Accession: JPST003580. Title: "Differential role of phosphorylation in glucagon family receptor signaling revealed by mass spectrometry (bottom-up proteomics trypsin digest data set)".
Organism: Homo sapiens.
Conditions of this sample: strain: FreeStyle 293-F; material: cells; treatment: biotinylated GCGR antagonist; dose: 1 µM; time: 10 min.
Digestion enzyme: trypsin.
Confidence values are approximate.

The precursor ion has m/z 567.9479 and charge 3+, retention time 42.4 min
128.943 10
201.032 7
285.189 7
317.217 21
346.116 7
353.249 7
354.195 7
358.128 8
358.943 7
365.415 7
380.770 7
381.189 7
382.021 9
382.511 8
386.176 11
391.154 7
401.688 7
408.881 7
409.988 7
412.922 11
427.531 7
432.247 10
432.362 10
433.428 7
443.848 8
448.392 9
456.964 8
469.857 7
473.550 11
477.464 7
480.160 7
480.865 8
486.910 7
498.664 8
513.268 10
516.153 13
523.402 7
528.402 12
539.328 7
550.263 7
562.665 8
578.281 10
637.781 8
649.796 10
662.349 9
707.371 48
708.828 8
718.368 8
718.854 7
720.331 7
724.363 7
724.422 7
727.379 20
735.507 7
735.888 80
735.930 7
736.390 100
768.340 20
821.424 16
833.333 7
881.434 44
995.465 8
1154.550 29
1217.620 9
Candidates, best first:
* AC(cam)PRPEGLNFQDLK(cam) [35%]
* another sequence or form [65%]
Neutral mass: 1700.822 Da
Peak labels: 317.217 y2, 354.195 y5^2, 432.247 y3, 707.371 y5, 727.379 y12-17^2, 735.888 y12^2, 736.390 y12^2 M+1, 768.340 b7, 821.424 y6, 881.434 b8, 995.465 b9, 1217.620 y10